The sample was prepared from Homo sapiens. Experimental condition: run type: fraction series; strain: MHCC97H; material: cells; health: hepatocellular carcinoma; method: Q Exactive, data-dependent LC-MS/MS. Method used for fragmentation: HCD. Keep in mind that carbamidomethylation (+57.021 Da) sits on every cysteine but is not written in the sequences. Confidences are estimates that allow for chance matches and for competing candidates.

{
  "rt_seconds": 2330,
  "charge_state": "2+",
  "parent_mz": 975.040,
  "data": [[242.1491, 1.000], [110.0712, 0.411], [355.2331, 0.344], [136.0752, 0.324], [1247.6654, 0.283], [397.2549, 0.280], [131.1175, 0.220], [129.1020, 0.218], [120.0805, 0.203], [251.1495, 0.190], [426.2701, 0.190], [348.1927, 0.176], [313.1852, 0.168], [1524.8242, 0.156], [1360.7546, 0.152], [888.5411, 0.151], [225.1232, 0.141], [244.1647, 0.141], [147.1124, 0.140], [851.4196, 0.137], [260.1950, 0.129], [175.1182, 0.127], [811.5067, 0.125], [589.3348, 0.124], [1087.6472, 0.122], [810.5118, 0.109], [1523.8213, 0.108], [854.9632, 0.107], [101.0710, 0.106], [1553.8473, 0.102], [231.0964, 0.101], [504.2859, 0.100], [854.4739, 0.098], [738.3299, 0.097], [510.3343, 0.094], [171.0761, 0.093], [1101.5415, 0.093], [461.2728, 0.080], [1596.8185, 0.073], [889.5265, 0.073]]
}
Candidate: LQLAYICAQHQLIHLK
Certainty: secure
Close rivals: nothing close
PTMs: only the fixed ones; Molecular formula: C89H145N25O22S; Matched intensity: 73%; Bond coverage: 11 of 15; Precursor neutral mass: 1948.065 Da; Residues the ladder does not order: L1-Q2, A8-Q9, H10-L12
Peak labels: imm Q at 101.0710, imm H at 110.0712, y_1-18 at 129.1020, imm Y at 136.0752, y_1 at 147.1124, b_2-17 at 225.1232, b_2 at 242.1491, internal-IH at 251.1495, y_2 at 260.1950, internal-QLA at 313.1852, internal-LAY at 348.1927, b_3 at 355.2331, y_3 at 397.2549, b_4 at 426.2701, internal-LAYI at 461.2728, y_4 at 510.3343, b_5 at 589.3348, y_14^2+ at 854.4739, y_7 at 888.5411, y_9 at 1087.6472, y_10 at 1247.6654, y_11 at 1360.7546, y_12 at 1523.8213, y_12 M+1 at 1524.8242